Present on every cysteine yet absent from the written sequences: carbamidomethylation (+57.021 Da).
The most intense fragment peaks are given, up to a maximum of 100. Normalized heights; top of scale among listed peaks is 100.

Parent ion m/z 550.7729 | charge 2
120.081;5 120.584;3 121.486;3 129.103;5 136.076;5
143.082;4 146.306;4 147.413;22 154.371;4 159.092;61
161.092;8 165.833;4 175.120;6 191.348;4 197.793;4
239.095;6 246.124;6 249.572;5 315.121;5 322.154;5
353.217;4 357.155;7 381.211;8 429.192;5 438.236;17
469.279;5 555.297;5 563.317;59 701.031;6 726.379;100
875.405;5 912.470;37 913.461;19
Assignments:
y1+	175.120
y5+	563.317
y6+	726.379
y7+	912.470
b3-H2O+	357.155
a2+	161.092
immonium Y	136.076
immonium W	159.092
Proposed sequence: TSWYSLTSR, probability 95%
Theoretical neutral mass: 1099.5298 Da
Intensity explained: 64%
Cleavages seen: 4 of 8
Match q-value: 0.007

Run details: Species in the dataset: Spodoptera frugiperda and Trichoplusia ni. The sample: strain: High Five; material: cells; extract: tryptic peptides, high pH reversed-phase prefractionated; method: MaxQuant Andromeda peak list, HCD FTMS. Digested with trypsin. Processing: isotope clusters collapsed and converted to charge 1; other peaks left as measured.